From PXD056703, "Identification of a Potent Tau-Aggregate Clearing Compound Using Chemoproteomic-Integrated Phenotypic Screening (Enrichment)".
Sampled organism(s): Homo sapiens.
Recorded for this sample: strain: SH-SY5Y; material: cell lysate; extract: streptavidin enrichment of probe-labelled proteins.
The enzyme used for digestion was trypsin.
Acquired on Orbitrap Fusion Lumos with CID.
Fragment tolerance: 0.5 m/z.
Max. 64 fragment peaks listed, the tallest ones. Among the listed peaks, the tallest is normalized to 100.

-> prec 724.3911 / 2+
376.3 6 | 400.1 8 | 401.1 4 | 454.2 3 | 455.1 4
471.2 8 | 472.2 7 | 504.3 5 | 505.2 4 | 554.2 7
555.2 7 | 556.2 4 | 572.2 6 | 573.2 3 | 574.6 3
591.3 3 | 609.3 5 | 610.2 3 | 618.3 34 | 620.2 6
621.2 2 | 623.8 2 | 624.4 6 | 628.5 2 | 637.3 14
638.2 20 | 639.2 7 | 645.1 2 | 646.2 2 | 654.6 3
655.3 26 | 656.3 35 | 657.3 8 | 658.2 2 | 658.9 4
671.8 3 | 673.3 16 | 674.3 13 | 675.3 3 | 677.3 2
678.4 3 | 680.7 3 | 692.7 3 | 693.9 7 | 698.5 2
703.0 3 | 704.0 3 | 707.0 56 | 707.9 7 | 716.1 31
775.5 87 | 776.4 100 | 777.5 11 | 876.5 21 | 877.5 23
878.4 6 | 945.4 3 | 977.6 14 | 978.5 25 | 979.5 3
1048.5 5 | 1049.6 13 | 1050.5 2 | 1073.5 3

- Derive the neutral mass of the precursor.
  Applying (m/z − 1.00728) × 2 yields 1446.768 Da.

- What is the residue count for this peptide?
  It contains 11 residues.

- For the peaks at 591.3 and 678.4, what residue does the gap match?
  The gap comes to 87.1. The residue that fits is serine (S), residue mass 87.0.

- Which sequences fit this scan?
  {"VNWATTPSSQK[+229.1629]": 0.99}

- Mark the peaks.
  775.5: y5, 656.3: b6-NH3, 618.3: y9^2, 655.3: b6-H2O, 876.5: y6, 673.3: b6, 977.6: y7, 400.1: b3, 471.2: b4, 657.3: b6-NH3 isotope, 554.2: b5-H2O, 376.3: y1, 572.2: b5, 1048.5: y8, 504.3: y2, 591.3: y3, 454.2: b4-NH3, 678.4: y4

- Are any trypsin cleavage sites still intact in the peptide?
  None were missed.

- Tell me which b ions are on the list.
  b3, b4, b5 and b6.

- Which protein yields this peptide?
  Cytotoxic granule associated RNA binding protein TIA1 (TIA1, P31483), residues 78 to 88; number of other genes with the same peptide: 1.